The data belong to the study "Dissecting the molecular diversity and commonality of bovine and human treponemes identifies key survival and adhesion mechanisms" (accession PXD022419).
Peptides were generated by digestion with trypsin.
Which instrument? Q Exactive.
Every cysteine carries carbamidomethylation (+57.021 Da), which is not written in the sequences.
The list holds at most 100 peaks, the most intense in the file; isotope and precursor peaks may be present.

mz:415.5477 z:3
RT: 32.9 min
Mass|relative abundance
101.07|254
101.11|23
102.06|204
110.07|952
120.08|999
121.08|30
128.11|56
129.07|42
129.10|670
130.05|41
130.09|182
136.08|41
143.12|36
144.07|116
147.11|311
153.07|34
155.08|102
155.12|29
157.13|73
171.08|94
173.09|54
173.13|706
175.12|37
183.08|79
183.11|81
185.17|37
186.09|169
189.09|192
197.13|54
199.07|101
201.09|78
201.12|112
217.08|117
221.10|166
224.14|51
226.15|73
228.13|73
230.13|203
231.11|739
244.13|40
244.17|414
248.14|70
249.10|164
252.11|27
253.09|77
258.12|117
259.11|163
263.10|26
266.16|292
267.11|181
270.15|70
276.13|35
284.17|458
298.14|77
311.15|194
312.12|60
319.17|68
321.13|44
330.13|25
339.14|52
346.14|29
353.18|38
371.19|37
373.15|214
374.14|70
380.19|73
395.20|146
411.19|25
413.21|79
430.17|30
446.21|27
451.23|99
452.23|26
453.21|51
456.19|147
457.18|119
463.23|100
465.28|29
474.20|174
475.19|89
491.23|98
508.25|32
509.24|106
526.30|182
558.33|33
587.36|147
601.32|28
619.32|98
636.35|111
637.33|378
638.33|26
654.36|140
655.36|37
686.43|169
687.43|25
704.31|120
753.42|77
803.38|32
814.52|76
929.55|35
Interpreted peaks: 147.11 y1, 284.17 y2, 413.21 y3, 526.30 y4, 654.36 y5, 753.42 y6, 276.13 b2, 129.10 y1-H2O, 130.09 y1-NH3, 266.16 y2-H2O, 395.20 y3-H2O, 636.35 y5-H2O, 637.33 y5-NH3, 319.17 y5-NH3 2+, 258.12 b2-H2O, 259.11 b2-NH3, 373.15 b3-H2O, 474.20 b4-H2O, 475.19 b4-NH3, 248.14 a2, 353.18 int. QLE-H2O, 371.19 int. QLE, 380.19 int. LEH, 508.25 int. QLEH, 101.11 imm. K, 102.06 imm. E, 110.07 imm. H, 120.08 imm. F, 121.08 imm. F isotope, 638.33 y5-NH3 isotope, 655.36 y5 isotope
Match: QFDTVQLEHK (confident)
Chemical formula: C55H85N15O18; Calculated monoisotopic mass: 1243.6197 Da; Mass error: +1.3 ppm; Share of listed intensity explained: 47%; Bond coverage: 7 of 9; Order not fixed by the main ion series: Q1-F2, D3-T4
Probably co-isolated: SIIDKVNAVRK/3 at m/z 414.92, with 201.12 b2, 587.36 y5, 686.43 y6, 814.52 y7, 929.55 y8